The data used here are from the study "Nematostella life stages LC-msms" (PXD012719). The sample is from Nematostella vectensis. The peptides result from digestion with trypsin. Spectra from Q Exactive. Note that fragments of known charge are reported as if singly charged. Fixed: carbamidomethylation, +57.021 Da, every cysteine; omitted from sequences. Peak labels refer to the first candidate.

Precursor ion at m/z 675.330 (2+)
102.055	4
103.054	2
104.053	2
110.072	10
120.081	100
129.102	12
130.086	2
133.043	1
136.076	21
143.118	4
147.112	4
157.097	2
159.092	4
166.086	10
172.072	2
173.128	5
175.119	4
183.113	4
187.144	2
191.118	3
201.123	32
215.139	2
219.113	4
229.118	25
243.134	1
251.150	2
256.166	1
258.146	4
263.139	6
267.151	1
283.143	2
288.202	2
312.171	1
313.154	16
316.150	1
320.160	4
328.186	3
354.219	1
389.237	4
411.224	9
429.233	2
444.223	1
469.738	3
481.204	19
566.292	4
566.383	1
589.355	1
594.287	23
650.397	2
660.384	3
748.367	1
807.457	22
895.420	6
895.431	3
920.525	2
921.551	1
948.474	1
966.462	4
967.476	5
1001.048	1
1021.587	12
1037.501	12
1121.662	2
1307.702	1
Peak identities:
* 166.086 = y1 +F
* 313.154 = y2 +F
* 481.204 = b4
* 594.287 = b5 +L
* 748.367 = b7 +PG
* 895.431 = b8 +F
* 966.462 = b9 +A
* 1037.501 = b10 +A
* 316.150 = a3
* 566.292 = a5
* 191.118 = int. FA-CO
* 201.123 = int. DI-CO
* 219.113 = int. FA
* 229.118 = int. DI
* 251.150 = int. IH
* 444.223 = int. PGFAA
* 110.072 = H immonium
* 120.081 = F immonium
What it could be: {"DDIHLPGFAAFF": "firm, 99%"}
PTMs: none
Chemical formula: C66H88N14O17
Explained intensity: 59%
Backbone bonds with an ion: 7 of 11
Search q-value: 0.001
Species: Nematostella vectensis
Neutral mass: 1348.645 Da
Termini: one end was not made by the enzyme
Residues the ladder does not order: D1-H4, P6-G7